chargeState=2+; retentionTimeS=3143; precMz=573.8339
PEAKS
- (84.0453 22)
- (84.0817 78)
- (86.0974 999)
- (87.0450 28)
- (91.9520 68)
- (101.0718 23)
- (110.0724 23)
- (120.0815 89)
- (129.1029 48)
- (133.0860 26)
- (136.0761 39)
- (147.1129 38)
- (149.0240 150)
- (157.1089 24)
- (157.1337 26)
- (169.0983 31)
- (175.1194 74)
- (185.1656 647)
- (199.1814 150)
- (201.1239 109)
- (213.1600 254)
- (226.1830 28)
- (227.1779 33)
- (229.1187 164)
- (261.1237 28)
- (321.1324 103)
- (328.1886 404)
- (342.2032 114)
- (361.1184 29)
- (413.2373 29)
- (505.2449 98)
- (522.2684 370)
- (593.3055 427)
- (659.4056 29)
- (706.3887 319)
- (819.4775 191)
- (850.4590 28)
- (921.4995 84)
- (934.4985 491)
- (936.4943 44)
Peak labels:
mz,ion
86.0974,L/I immonium
185.1656,a2
934.4985,y8
593.3055,y5
328.1886,b3
522.2684,y4
706.3887,y6
213.1600,b2
819.4775,y7
229.1187,int(ID)
199.1814,int(LL-CO)
342.2032,int(IDL)
201.1239,int(ID-CO)
505.2449,y4-NH3
175.1194,y1
136.0761,Y immonium
227.1779,int(LL)
169.0983,int(AP)
413.2373,int(DLLA)
261.1237,int(PY)
157.1089,y1-H2O
Candidate peptides:
1) VIDLLAPYSR: 99%
PTMs: none
Formula: C53H87N13O15
Mass error: +7.7 ppm
Intensity explained: 84%
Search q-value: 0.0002
Protein match: ATP synthase F(1) complex catalytic subunit beta, mitochondrial (atp5f1b, Q55CS9)
Taxon: Dictyostelium discoideum
Precursor neutral mass: 1145.653 Da
Residues whose order the peaks leave open: V1-I2, P7-S9

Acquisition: Species of origin: Dictyostelium discoideum. For digestion, trypsin was used. Instrument used: Q Exactive. Fragmentation used: HCD.